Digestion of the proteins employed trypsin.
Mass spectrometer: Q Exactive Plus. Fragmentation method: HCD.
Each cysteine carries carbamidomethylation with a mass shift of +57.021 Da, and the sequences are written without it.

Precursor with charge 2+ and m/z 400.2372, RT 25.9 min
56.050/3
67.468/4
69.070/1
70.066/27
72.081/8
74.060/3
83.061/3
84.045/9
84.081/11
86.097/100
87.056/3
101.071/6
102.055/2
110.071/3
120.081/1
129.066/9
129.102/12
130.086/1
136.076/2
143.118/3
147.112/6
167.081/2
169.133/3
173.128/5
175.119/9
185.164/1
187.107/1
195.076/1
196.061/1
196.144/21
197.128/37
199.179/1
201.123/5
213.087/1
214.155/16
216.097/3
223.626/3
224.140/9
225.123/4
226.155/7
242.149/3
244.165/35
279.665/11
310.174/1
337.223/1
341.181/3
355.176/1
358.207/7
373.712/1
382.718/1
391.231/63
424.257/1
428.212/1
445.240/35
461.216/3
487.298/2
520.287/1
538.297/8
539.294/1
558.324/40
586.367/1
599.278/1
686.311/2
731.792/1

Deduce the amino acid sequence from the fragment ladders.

Precursor (2+) at m/z 400.2372: neutral mass 798.460 Da.

Reading the y ions from the C-terminus, with water plus a proton (19.018) as the start:
y1 147.112: +128.094 = K
y2 244.165: +97.053 = P
y3 358.207: +114.042 = N
y4 445.240: +87.033 = S
y5 558.324: +113.084 = L/I
Intact peptide (MH+) less the final y ion: 241.14 = a gap that could be L/I + Q

From these steps alone: {241.14}LSNPK. Any L could be I.

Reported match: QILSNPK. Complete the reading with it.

241.14: QI, 241.143 by calculation
The whole peptide comes to 798.460 Da, against 798.460 measured.

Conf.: secure
Fragment assignments:
ion	m/z
imm P	70.066
imm Q-NH3	84.045
imm K-NH3	84.081
imm L/I	86.097
imm N	87.056
a1	101.071
y1-H2O	129.102
y1-NH3	130.086
y1	147.112
int. LS-CO	173.128
int. LS	201.123
a2	214.155
b2-H2O	224.140
b2-NH3	225.123
y2-H2O	226.155
b2	242.149
y2	244.165
y5^2	279.665
b3-H2O	337.223
y3-NH3	341.181
y3	358.207
precursor-H2O^2	391.231
b4-H2O	424.257
y4-NH3	428.212
y4	445.240
b5-H2O	538.297
y5	558.324